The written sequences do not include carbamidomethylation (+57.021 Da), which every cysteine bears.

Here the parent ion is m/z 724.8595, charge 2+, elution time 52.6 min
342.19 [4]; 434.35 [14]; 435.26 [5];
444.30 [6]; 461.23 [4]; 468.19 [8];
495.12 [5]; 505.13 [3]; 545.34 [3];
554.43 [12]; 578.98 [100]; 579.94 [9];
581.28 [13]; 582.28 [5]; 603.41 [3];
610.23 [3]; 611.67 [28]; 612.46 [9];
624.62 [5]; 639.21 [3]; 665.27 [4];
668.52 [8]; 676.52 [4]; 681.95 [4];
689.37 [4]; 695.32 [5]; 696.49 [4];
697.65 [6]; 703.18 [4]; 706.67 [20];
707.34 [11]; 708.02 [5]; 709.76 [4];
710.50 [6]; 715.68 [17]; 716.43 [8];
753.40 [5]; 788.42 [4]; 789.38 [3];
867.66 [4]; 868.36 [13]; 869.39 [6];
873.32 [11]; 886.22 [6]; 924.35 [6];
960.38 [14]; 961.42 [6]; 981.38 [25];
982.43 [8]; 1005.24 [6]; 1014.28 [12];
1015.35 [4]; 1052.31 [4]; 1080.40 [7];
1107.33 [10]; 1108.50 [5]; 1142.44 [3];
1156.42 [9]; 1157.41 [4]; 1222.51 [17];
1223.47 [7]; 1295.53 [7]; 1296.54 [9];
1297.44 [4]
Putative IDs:
1) LLDFSYEHYQK[+6.0201], very strong
Chemical formula: C62[13C]6H95N15O20
Calculated mass: 1447.7079 Da
Precursor error: -2.4 ppm
Matched intensity: 34%
Species: Mus musculus
Residues the ladder does not order: Y6-E7, Y9-Q10
Marked peaks:
  611.67 y9^2+
  1222.51 y9
  715.68 precursor-H2O^2+
  960.38 y7
  868.36 b7
  581.28 y4
  554.43 y8^2+
  873.32 y6
  1107.33 y8
  1296.54 b10
  668.52 y10^2+
  1223.47 y9 isotope
  961.42 y7 isotope
  869.39 b7 isotope
  444.30 y3
  582.28 y4 isotope
  1108.50 y8 isotope
  342.19 b3
  1297.44 b10 isotope
  461.23 a4

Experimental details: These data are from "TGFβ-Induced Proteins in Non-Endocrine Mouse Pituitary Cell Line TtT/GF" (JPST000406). The origin of the sample is Mus musculus. Recorded for this sample: strain: TtT/GF; material: cultured cells; silac mix: vehicle (light) and TGFβ (heavy); fraction: fraction 9. Proteins were subjected to digestion with trypsin. Spectrometer: LTQ Orbitrap. Low-resolution MS/MS; allow 0.5 m/z on fragment masses.